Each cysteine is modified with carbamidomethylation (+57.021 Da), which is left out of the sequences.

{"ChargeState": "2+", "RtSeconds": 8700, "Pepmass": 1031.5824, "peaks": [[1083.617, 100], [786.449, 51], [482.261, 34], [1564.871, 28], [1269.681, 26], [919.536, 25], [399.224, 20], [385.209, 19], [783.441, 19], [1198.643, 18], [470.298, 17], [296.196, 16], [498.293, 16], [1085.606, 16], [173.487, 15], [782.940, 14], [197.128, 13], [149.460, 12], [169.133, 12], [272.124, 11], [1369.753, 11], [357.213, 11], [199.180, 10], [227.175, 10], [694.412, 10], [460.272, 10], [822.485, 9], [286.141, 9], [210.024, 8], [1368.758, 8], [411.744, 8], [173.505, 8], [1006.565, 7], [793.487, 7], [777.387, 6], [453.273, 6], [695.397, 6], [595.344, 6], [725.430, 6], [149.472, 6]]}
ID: LLGDVPVVADPTVPNVTVTR
Confidence: probable
Modifications: none
Calculated mass: 2061.1470 Da
Mass error: +1.6 ppm
Protein match: Rho GDP-dissociation inhibitor 2 (Arhgdib, Q61599)
Taxon: Mus musculus
Identified fragments: 169.133 = internal VP-CO, 197.128 = internal VP, 199.180 = a_2, 227.175 = b_2, 272.124 = internal GDV, 286.141 = internal LGD, 296.196 = internal VPV, 385.209 = internal LGDV, 399.224 = b_4, 470.298 = a_5, 482.261 = internal PVVAD, 498.293 = b_5, 595.344 = b_6, 694.412 = b_7, 782.940 = y_15^2+, 783.441 = y_15^2+ iso1, 786.449 = y_7, 793.487 = b_8, 1083.617 = y_10, 1198.643 = y_11, 1269.681 = y_12, 1368.758 = y_13, 1369.753 = y_13 iso1, 1564.871 = y_15

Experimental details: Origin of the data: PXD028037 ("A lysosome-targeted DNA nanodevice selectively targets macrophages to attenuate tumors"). The material is from Mus musculus. Proteins were cut into peptides with trypsin. Mass spectrometer: Orbitrap Fusion Lumos. Fragmentation method: HCD.